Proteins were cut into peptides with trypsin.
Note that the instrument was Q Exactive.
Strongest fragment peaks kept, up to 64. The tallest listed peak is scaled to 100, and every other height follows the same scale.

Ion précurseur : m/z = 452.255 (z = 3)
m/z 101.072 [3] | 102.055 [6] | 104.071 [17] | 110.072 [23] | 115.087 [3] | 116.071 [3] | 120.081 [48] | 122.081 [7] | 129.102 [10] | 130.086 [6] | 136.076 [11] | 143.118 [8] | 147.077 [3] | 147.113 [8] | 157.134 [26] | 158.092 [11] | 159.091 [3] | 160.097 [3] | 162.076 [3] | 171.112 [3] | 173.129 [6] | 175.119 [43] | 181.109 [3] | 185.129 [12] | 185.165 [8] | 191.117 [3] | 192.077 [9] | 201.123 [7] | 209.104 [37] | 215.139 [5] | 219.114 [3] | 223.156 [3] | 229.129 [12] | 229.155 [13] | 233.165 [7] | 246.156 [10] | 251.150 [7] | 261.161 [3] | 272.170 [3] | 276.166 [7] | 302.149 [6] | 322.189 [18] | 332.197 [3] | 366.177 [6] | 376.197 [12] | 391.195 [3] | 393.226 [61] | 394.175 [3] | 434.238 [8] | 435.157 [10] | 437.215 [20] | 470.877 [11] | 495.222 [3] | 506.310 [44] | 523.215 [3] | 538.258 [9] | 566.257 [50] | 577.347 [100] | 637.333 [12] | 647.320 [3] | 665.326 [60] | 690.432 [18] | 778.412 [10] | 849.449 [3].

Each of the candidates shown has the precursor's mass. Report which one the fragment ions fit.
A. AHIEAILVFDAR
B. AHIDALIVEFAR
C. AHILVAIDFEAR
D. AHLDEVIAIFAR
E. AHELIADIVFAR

D; AHLDEVIAIFAR.

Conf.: 0.99
Identified fragments: 175.119 is y1 +R | 246.156 is y2 +A | 393.226 is y3 +F | 506.310 is y4 +I | 577.347 is y5 +A | 690.432 is y6 +I | 209.104 is b2 +AH | 322.189 is b3 +L | 437.215 is b4 +D | 219.114 is b4++ | 566.257 is b5 +E | 665.326 is b6 +V | 778.412 is b7 +I | 849.449 is b8 +A | 158.092 is y1-NH3 | 229.129 is y2-NH3 | 376.197 is y3-NH3 | 647.320 is b6-H2O | 181.109 is a2 | 637.333 is a6 | 157.134 is internal-IA-CO | 185.129 is internal-IA | 223.156 is internal-HL-CO | 233.165 is internal-IF-CO | 251.150 is internal-HL | 261.161 is internal-IF | 332.197 is internal-AIF | 366.177 is internal-HLD | 495.222 is internal-HLDE | 102.055 is imm(E) | 110.072 is imm(H) | 120.081 is imm(F)